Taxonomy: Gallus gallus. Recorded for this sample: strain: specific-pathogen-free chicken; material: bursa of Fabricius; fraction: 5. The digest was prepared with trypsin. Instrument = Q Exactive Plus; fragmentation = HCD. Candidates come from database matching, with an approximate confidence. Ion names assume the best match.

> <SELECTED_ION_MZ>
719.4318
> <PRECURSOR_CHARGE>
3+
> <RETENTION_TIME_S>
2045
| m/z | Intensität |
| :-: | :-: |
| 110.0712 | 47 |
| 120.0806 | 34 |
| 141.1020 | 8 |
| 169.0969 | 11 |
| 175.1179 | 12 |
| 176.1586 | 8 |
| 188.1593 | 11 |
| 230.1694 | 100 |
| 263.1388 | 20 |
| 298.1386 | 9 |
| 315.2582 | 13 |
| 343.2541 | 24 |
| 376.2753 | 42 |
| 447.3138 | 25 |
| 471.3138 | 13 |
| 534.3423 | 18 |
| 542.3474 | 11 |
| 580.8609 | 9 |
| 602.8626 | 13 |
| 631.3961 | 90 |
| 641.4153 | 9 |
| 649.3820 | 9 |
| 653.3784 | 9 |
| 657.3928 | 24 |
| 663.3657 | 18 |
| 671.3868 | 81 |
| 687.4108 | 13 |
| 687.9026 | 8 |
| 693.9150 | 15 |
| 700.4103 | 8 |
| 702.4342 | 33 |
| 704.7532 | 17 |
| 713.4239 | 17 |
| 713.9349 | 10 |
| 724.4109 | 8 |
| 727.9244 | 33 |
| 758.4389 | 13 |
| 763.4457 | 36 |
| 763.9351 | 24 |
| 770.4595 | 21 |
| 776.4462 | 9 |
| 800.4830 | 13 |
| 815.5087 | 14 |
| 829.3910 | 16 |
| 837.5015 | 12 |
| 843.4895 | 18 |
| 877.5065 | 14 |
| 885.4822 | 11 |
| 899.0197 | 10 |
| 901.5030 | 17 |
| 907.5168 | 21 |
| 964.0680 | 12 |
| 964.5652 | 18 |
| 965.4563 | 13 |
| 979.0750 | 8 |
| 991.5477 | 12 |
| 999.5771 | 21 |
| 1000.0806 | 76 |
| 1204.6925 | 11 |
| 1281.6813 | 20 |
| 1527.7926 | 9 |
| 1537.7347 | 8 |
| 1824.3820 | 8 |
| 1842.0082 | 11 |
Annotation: none made
Likeliest peptide: unidentified
Measured neutral mass: 2155.274 Da